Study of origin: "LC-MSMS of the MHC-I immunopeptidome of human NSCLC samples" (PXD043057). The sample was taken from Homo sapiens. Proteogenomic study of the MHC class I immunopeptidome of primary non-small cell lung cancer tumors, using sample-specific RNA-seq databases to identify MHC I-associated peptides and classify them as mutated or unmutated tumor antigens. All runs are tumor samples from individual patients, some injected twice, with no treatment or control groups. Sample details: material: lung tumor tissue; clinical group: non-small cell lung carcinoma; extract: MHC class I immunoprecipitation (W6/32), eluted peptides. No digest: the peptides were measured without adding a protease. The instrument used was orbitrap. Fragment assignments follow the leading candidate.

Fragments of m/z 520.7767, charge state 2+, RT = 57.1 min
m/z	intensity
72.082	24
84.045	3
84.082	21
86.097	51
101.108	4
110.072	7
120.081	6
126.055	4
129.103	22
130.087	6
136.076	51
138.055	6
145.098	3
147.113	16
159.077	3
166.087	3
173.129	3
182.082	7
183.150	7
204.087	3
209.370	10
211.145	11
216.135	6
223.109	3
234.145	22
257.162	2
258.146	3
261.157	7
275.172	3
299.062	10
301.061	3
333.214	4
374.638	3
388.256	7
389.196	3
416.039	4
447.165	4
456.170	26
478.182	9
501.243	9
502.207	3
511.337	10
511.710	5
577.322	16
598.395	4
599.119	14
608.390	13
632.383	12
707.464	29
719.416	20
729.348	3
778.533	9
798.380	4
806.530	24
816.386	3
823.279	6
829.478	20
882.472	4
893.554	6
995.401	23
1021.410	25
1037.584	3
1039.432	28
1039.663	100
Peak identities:
84.045 immonium Q-NH3
84.082 immonium K-NH3
86.097 immonium L/I
101.108 immonium K
129.103 y(1)-H2O+
130.087 y(1)-NH3+
136.076 immonium Y
147.113 y(1)+
159.077 b(2)+
257.162 y(2)-H2O+
258.146 y(2)-NH3+
275.172 y(2)+
388.256 y(3)+
632.383 y(5)+
719.416 y(6)+
882.472 y(7)+
Interpretation: GTYSIMIQK (high)
Molecular formula: C46H77N11O14S; Precursor mass error: +1.6 ppm; Bond coverage: 6 of 8; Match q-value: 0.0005; Precursor neutral mass: 1039.539 Da
Apparently also in the isolation window: RIQLPVVSK (2+, m/z 520.33): y(2)+ 234.145, y(3)+ 333.214, b(4)+ 511.337, b(5)+ 608.390, b(6)+ 707.464, b(7)+ 806.530, b(8)+ 893.554